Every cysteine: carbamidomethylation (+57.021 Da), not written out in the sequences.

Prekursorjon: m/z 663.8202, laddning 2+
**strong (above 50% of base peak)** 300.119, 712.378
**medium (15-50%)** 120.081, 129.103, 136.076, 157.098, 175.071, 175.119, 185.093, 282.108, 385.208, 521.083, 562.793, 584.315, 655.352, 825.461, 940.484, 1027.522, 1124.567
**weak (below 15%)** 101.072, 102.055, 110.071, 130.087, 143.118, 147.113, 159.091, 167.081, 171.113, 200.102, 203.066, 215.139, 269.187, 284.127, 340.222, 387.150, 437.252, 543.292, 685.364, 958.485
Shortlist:
1. DSPSDIGAFYVR - 99%
Elemental formula: C59H87N15O20
Mass error: +0.5 ppm
Cleavages seen: 9 of 11
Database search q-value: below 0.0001
Protein match: Efflux transporter, HAE1 family, inner membrane component (MXAN_5032, Q1D2D6)
Species: Myxococcus xanthus
Precursor neutral mass: 1325.626 Da
Stretches of unproven order: D1-S2, Y10-V11
Peaks accounted for:
y1 175.119
y3 437.252
y4 584.315
y5 655.352
y6 712.378
y7 825.461
y8 940.484
y9 1027.522
y10 1124.567
y10^2 562.793
b2 203.066
b3 300.119
b4 387.150
b3-18 282.108
a2 175.071
internal-IG-28 143.118
internal-SP-28 157.098
internal-SP-18 167.081
internal-IG 171.113
internal-SP 185.093
immonium F 120.081
immonium Y 136.076

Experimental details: The material is from Myxococcus xanthus DK 1622. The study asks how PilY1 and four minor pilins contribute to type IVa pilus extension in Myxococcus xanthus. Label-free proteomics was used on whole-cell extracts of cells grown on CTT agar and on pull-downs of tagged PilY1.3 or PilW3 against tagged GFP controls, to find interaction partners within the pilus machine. Experimental condition: strain: DK1622 derivative. Proteins were cut into peptides with trypsin. The data come from Q Exactive.